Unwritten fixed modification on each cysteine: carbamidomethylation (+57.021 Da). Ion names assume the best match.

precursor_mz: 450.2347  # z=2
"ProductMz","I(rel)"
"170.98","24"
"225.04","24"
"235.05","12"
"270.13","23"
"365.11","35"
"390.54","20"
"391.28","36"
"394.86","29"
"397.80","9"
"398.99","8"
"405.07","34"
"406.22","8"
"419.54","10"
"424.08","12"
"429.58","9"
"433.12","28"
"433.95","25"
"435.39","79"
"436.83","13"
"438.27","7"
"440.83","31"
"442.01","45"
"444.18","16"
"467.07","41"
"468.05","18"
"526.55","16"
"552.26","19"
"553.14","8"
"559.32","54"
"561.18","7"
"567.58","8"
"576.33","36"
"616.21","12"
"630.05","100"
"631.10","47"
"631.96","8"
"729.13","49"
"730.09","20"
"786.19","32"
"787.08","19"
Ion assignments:
467.07 y3 +YER
630.05 y4 +Y
729.13 y5 +V
365.11 y5^2
786.19 y6 +G
170.98 b2 +IG
270.13 b3 +V
433.12 b4 +Y
440.83 prec-H2O^2
631.10 y4+i
730.09 y5+i
787.08 y6+i
Rank 1: IGVYYER (fairly confident)
Elemental formula: C42H62N10O12 | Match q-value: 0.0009 | Observed mass: 898.455 Da | Residues the ladder does not order: Y5-R7

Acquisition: Proteolytic enzyme: trypsin. Fragmentation type: CID. Fragment tolerance: 0.5 m/z.